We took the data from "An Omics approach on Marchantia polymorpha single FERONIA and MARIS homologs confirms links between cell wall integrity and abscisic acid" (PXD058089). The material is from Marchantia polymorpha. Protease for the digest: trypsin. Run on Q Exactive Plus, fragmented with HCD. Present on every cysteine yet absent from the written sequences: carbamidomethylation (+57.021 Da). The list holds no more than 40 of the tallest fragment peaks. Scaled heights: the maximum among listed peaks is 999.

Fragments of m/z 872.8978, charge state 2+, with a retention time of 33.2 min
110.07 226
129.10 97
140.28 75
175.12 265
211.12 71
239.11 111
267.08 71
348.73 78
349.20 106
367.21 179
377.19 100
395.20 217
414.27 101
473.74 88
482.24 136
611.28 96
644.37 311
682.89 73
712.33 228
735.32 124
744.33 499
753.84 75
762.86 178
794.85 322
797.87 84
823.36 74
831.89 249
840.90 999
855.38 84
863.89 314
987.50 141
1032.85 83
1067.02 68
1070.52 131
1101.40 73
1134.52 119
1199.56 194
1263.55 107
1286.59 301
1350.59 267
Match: GVTHSEM[+15.9949]NNDNELLR
Posterior probability: 0.99
Could also be: none
Modifications: oxidation on M7
Error: -2.0 ppm
Share of listed intensity explained: 81%
Bond coverage: 8 of 14
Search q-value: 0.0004
Protein: Pirin N-terminal domain-containing protein (AXG93_2817s1390, A0A176W2P0)
Protein positions: 149-163
Taxon: Marchantia polymorpha
Assignments:
- 110.07: imm H
- 129.10: a2
- 175.12: y1
- 211.12: TH-CO internal
- 239.11: TH internal
- 367.21: a4
- 377.19: b4-H2O
- 395.20: b4
- 482.24: b5
- 611.28: b6
- 644.37: y5
- 712.33: y12-CH4SO++
- 735.32: y12-H2O++
- 744.33: y12++
- 762.86: y13-CH4SO++
- 794.85: y13++
- 840.90: prec-CH4SO++
- 863.89: prec-H2O++
- 987.50: y8
- 1070.52: y9-CH4SO
- 1134.52: y9
- 1199.56: y10-CH4SO
- 1263.55: y10
- 1286.59: y11-CH4SO
- 1350.59: y11